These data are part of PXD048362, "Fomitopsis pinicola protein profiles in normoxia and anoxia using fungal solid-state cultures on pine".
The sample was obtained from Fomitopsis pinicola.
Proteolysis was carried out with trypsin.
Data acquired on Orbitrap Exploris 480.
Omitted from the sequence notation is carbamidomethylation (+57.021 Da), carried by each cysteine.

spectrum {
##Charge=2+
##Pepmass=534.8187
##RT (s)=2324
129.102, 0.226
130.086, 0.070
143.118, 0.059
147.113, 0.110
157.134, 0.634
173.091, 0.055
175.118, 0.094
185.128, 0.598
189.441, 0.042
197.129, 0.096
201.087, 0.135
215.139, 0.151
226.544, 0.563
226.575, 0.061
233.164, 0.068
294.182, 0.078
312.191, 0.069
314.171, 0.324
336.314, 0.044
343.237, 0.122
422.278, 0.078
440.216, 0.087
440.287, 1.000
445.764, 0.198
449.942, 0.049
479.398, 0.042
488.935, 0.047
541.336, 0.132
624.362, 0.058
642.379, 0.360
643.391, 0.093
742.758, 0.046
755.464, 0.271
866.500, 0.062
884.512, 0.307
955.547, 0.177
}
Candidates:
1. LAEITTPPVK, probability 99%
Modified residues: none
Precursor error: +0.2 ppm
Explained intensity: 75%
Measured neutral mass: 1067.623 Da
Marked peaks:
  440.287 y4
  157.134 a2
  185.128 b2
  642.379 y6
  314.171 b3
  884.512 y8
  755.464 y7
  129.102 y1-H2O
  955.547 y9
  215.139 internal IT
  201.087 internal AE
  541.336 y5
  343.237 y3
  147.113 y1
  197.129 internal PV
  422.278 y4-H2O
  294.182 internal PPV
  130.086 y1-NH3
  866.500 y8-H2O
  173.091 internal AE-CO